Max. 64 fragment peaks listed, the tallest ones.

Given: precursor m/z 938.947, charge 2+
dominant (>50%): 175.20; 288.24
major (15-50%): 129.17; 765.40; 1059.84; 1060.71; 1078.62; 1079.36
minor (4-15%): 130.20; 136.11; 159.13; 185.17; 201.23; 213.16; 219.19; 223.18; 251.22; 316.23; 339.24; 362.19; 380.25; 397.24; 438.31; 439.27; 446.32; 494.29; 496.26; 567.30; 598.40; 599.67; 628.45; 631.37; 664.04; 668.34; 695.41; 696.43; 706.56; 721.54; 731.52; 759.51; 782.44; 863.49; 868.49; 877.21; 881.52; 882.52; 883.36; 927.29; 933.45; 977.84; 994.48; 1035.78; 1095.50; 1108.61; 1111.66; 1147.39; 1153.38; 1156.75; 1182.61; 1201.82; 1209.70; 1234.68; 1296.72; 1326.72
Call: HIEWESVLTNTAGC(triox)LR
Confidence: fairly high, 90%
Formula: C79H125N23O28S; Theoretical neutral mass: 1875.8785 Da; Matched intensity: 45%; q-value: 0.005; Order not shown by the fragments: H1-I2, W4-E5, S6-V7, T9-N10
Fragment assignments: 175.20 [y1]; 288.24 [y2]; 439.27 [y3]; 496.26 [y4]; 567.30 [y5]; 668.34 [y6]; 883.36 [y8]; 1182.61 [y11]; 251.22 [b2]; 380.25 [b3]; 695.41 [b5]; 881.52 [b7]; 994.48 [b8]; 1209.70 [b10]; 362.19 [b3-H2O]; 863.49 [b7-H2O]; 223.18 [a2]; 765.40 [y7-NH3 or b6-NH3]; 782.44 [y7 or b6]; 1095.50 [y10 or b9]; 159.13 [immonium W]; 696.43 [b5 iso1]

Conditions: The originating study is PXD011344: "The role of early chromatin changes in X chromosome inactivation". The sample was taken from Mus musculus. Recorded for this sample: strain: TX1072 female embryonic stem cell line or derived clone; material: embryonic stem cell nuclear extract; extract: anti-FLAG immunoprecipitation, on-bead digest. Digestion: trypsin. Note that the data were acquired on Orbitrap Fusion with HCD fragmentation. The fragment scans are low resolution (about ±0.5 m/z).